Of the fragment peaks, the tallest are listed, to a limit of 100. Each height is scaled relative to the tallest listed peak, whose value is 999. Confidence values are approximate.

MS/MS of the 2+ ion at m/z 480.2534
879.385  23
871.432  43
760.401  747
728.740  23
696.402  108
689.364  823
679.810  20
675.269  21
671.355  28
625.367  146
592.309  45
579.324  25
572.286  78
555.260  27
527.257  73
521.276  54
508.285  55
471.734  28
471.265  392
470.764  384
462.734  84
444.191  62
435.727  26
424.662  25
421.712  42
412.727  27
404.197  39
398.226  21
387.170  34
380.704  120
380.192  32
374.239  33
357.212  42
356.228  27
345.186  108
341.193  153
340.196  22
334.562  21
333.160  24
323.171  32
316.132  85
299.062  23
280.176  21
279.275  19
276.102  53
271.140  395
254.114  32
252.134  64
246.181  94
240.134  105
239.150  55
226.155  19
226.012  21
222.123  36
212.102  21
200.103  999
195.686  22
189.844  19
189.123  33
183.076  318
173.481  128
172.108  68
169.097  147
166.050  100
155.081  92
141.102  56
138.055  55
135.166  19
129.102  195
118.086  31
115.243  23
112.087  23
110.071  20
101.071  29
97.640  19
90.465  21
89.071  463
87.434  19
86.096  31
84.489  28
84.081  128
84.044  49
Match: AQAPAM[+15.9949]QKV
Confidence: almost certain
Competing matches: -
Precursor error: +1.7 ppm
Cleavages seen: 7 of 8
Protein match: BCL-6 corepressor-like protein 1 (BCORL1, Q5H9F3)
Protein positions: 425-433
Protein's organism: Homo sapiens
Observed mass: 958.492 Da
Order not shown by the fragments: A1-Q2
Peak identities:
mz,ion
84.044,Q-NH3 immonium
84.081,K-NH3 immonium
101.071,Q immonium
118.086,y(1)
141.102,int. AP-CO
169.097,int. AP
172.108,a(2)
183.076,b(2)-NH3
200.103,b(2)
240.134,int. APA
246.181,y(2)
254.114,b(3)-NH3
271.140,b(3)
276.102,int. M[+15.9949]Q
316.132,int. PAM[+15.9949]
345.186,y(6)^2
356.228,y(3)-H2O
357.212,y(3)-NH3
374.239,y(3)
380.704,y(7)^2
387.170,int. APAM[+15.9949]
404.197,int. M[+15.9949]QK
421.712,b(8)^2
444.191,int. PAM[+15.9949]Q
471.734,precursor-NH3^2
521.276,y(4)
572.286,int. PAM[+15.9949]QK
592.309,y(5)
625.367,y(6)-CH4SO
689.364,y(6)
696.402,y(7)-CH4SO
760.401,y(7)
871.432,y(8)-NH3

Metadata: The sample comes from Homo sapiens. The sample: run type: fraction series; strain: SK-N-MC expressing HLA-A*02:01; material: cells; health: Ewing sarcoma; treatment: interferon gamma; dose: 100 IU/mL; time: 24 h; extract: HLA class I peptides (bb7.2 immunoprecipitation); fraction: 10. Protease digestion: not performed. Instrument used: Orbitrap Fusion. Fragmentation used: HCD.